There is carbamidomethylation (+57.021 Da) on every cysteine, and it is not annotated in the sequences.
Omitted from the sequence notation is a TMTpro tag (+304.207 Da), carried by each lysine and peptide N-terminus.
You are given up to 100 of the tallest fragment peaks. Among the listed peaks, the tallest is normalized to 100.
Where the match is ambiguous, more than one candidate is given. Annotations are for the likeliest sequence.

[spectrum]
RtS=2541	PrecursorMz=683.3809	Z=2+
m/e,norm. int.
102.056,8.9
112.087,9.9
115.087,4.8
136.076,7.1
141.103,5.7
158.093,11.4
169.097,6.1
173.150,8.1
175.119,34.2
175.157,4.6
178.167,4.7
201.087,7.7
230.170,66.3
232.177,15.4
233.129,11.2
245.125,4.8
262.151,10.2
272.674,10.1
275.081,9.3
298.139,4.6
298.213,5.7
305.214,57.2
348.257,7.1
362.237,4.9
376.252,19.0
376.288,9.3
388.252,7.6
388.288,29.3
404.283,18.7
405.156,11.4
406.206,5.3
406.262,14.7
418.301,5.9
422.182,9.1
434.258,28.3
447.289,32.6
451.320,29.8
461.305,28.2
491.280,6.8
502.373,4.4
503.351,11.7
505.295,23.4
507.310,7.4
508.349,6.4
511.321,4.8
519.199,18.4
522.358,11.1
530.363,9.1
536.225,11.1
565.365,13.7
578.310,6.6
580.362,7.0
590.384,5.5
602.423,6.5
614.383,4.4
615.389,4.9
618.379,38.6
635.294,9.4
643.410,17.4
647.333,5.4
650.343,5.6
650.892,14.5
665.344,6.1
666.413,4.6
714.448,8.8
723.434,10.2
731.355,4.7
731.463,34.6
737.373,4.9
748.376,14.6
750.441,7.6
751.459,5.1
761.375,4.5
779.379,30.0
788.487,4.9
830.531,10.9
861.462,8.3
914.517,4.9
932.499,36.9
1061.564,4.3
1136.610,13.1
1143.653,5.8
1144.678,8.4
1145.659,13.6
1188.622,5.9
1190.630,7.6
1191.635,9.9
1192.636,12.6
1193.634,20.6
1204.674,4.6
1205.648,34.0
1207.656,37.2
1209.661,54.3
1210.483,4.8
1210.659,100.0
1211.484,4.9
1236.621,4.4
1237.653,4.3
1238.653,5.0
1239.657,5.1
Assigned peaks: 175.12 y1 +R | 262.15 y2 +S | 422.18 y3 +C | 536.23 y4 +N | 635.29 y5 +V | 748.38 y6 +L | 861.46 y7 +I | 932.50 y8 +A | 434.26 b1 +E | 505.30 b2 +A | 618.38 b3 +I | 731.46 b4 +L | 830.53 b5 +V | 1191.64 b8 +NCS | 158.09 y1-17 | 245.13 y2-17 | 405.16 y3-17 | 519.20 y4-17 | 731.36 y6-17 | 406.26 a1 | 590.38 a3 | 298.21 int(AIL) | 102.06 E immonium | 112.09 R-17 immonium | 305.21 intact tag | 1192.64 b8 isotope
Putative peptide: EAILVNCSR
Chance of being right: 0.99
Elemental formula: C51[13C]7H101N15[15N]2O18S
Precursor error: +4.8 ppm
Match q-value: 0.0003
Order taken from the database: none

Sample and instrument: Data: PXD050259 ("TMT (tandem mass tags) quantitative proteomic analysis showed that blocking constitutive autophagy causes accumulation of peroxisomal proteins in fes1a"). Derived from Arabidopsis thaliana. Conditions of this sample: material: seedlings; medium: MS solid medium. The sample was digested using trypsin. Spectra from Q Exactive HF, fragmentation method HCD.